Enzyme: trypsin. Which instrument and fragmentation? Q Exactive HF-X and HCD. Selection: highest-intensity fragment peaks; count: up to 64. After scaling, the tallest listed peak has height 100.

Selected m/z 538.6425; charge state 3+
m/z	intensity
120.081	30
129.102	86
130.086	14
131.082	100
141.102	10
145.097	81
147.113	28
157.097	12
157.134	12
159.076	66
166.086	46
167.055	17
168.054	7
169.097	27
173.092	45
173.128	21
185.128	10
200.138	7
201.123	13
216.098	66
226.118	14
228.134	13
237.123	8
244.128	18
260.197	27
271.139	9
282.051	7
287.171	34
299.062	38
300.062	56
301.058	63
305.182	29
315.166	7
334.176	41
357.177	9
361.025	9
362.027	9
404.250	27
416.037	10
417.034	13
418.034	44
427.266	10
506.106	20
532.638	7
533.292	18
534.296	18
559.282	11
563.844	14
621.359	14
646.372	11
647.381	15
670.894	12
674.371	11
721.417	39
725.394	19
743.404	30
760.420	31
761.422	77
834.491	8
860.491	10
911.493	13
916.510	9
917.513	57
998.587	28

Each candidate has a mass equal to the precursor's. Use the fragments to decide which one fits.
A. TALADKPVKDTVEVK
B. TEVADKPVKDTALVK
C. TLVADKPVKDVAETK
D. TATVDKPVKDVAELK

D: TATVDKPVKDVAELK.

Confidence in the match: 0.99
Peak annotations: y1-H2O 129.102, a2 145.097, b2 173.092, y13 2+ 721.417, y1 147.113, y9 998.587, y2 260.197, b14-H2O 2+ 725.394, y10 2+ 563.844, y11 2+ 621.359, y1-NH3 130.086, y12 2+ 670.894, y6 674.371, precursor-H2O 3+ 532.638
Probably mixed in: SAGVNLEVGTK (2+, m/z 537.79): b2 159.076, b3 216.098, y3 305.182, b4 315.166, y4 404.250, y5 533.292, y7 760.420, y9 916.510